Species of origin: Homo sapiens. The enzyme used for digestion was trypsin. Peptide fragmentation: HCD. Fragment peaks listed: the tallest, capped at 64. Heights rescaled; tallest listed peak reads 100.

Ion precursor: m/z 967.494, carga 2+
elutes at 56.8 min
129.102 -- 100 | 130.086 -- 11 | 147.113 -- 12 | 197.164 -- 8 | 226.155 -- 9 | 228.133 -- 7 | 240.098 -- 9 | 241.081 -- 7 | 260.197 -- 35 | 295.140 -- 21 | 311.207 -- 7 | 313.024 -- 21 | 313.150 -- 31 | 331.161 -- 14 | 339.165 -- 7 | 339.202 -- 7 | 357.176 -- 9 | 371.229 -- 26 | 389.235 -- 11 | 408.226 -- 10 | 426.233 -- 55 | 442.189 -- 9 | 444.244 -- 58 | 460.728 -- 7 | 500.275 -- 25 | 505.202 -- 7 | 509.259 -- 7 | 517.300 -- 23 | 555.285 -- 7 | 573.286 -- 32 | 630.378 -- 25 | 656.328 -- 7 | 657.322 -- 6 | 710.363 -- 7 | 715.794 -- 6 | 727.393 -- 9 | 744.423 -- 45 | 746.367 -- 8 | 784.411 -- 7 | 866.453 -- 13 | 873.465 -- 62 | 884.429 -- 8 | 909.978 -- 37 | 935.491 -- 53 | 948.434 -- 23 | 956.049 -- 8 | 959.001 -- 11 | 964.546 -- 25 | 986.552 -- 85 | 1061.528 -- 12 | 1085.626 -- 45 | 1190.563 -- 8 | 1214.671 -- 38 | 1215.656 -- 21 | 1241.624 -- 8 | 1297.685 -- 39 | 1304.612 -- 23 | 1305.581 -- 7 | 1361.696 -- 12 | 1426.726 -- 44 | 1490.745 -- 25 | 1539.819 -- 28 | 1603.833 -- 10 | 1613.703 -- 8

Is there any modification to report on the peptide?
Yes, it has oxidation on M6.

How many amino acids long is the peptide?
Length: 16 residues.

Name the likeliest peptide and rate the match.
{"DSKLEM(+15.99)EVLENLQELK": "secure"}

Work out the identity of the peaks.
147.113 is y1 +K | 260.197 is y2 +L | 389.235 is y3 +E | 517.300 is y4 +Q | 630.378 is y5 +L | 744.423 is y6 +N | 873.465 is y7 +E | 986.552 is y8 +L | 1085.626 is y9 +V | 1214.671 is y10 +E | 1361.696 is y11 +M(+15.99) | 1490.745 is y12 +E | 1603.833 is y13 +L | 866.453 is y14^2+ +K | 909.978 is y15^2+ +S | 331.161 is b3 +DSK | 444.244 is b4 +L | 573.286 is b5 +E | 948.434 is b8 +M(+15.99)EV | 1061.528 is b9 +L | 1190.563 is b10 +E | 1304.612 is b11 +N | 129.102 is y1-18 | 130.086 is y1-17 | 371.229 is y3-18 | 500.275 is y4-17 | 727.393 is y6-17 | 1539.819 is y13-64 | 313.150 is b3-18 | 426.233 is b4-18 | 555.285 is b5-18 | 656.328 is b6-64 | 935.491 is precursor-64^2+ | 228.133 is int NL | 339.165 is int LEN-18 | 357.176 is int LEN

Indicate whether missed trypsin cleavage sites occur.
After K3; 1 in total.